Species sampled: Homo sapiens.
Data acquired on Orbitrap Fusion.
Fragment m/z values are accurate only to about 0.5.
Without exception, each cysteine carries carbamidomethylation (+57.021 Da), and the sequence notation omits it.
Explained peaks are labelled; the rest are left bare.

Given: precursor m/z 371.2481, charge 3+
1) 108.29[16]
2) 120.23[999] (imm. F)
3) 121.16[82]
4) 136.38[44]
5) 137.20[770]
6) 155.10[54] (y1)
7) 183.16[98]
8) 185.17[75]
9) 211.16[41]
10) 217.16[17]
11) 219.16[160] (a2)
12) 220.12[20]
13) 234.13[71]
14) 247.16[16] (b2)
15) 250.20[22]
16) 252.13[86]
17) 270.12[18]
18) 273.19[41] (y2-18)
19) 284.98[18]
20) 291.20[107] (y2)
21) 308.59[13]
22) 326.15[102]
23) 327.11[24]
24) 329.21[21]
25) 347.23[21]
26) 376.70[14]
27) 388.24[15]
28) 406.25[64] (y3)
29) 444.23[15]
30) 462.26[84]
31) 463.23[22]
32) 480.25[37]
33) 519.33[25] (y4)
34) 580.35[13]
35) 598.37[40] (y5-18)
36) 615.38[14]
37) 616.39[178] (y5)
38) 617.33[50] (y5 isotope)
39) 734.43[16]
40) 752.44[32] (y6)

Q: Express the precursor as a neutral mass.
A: Take the m/z, subtract 1.00728, multiply what remains by 3, and you get 1110.722 Da.

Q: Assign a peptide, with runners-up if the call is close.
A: FVIK[Label:13C(6)15N(2)]PIDK[Label:13C(6)15N(2)]K[Label:13C(6)15N(2)]
How sure: 99%

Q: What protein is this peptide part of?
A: Moesin (MSN, P26038), residues 255 to 263; it is shared, with other genes numbering 2.

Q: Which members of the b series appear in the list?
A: b2.

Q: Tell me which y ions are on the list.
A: y1, y2, y3, y4, y5 and y6.

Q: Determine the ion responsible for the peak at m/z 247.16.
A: m/z 247.16 is b2: the first 2 residues (FV), charge 1+.